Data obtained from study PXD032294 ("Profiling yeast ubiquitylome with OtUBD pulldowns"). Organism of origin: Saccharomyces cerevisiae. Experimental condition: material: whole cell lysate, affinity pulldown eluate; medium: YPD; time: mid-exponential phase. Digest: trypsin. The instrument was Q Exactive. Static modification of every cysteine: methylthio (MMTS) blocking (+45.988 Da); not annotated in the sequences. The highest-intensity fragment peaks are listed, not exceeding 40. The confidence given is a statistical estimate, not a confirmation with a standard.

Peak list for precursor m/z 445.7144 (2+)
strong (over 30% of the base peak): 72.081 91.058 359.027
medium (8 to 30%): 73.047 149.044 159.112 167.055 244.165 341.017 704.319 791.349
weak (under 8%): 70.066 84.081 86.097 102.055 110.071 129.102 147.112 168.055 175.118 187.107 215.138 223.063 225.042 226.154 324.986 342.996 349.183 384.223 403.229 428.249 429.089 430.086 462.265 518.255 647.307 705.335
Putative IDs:
1. VSGEDVER	confident, 99%
Formula: C35H59N11O16; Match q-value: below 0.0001; From protein: 2-oxoglutarate dehydrogenase, mitochondrial (KGD1, P20967); Position in protein: 668-675; Species: Saccharomyces cerevisiae; Measured neutral mass: 889.414 Da
Assignments:
ion	m/z
y1	175.118
y3	403.229
y4	518.255
y6	704.319
y7	791.349
b2	187.107
a2	159.112
immonium V	72.081
immonium E	102.055